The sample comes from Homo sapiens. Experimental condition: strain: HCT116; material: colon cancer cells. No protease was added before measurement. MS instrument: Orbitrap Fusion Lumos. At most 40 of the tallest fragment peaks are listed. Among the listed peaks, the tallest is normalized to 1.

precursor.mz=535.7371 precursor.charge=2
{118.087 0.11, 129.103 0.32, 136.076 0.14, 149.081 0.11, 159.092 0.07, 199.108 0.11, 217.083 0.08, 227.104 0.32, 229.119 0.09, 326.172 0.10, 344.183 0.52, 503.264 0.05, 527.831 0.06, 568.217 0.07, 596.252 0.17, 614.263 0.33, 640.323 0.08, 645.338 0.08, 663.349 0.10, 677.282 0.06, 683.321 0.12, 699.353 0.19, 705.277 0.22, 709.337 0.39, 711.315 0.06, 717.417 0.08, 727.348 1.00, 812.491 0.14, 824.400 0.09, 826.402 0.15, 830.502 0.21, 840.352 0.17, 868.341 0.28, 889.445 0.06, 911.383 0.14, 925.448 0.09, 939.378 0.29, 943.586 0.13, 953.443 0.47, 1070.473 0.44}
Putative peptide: DEWHHYAL
Conf.: secure
PTMs: none
Theoretical neutral mass: 1069.4617 Da
Mass error: -2.0 ppm
Protein match: Calsyntenin-3 (CLSTN3, Q9BQT9)
Precursor neutral mass: 1069.460 Da
Ions assigned:
{118.087 0.11 [unassigned], 129.103 0.32 [unassigned], 136.076 0.14 [immonium Y], 149.081 0.11 [unassigned], 159.092 0.07 [immonium W], 199.108 0.11 [unassigned], 217.083 0.08 [a2], 227.104 0.32 [unassigned], 229.119 0.09 [unassigned], 326.172 0.10 [unassigned], 344.183 0.52 [unassigned], 503.264 0.05 [y4], 527.831 0.06 [unassigned], 568.217 0.07 [b4], 596.252 0.17 [unassigned], 614.263 0.33 [unassigned], 640.323 0.08 [y5], 645.338 0.08 [unassigned], 663.349 0.10 [unassigned], 677.282 0.06 [a5], 683.321 0.12 [unassigned], 699.353 0.19 [unassigned], 705.277 0.22 [b5], 709.337 0.39 [unassigned], 711.315 0.06 [unassigned], 717.417 0.08 [unassigned], 727.348 1.00 [unassigned], 812.491 0.14 [unassigned], 824.400 0.09 [unassigned], 826.402 0.15 [y6], 830.502 0.21 [unassigned], 840.352 0.17 [unassigned], 868.341 0.28 [b6], 889.445 0.06 [unassigned], 911.383 0.14 [a7], 925.448 0.09 [unassigned], 939.378 0.29 [b7], 943.586 0.13 [unassigned], 953.443 0.47 [unassigned], 1070.473 0.44 [p]}
Further peaks fit a co-eluting peptide: KLISELQKL, 2+, precursor 536.34. Ions: y6 717.417; b7 812.491; y7 830.502; y8 943.586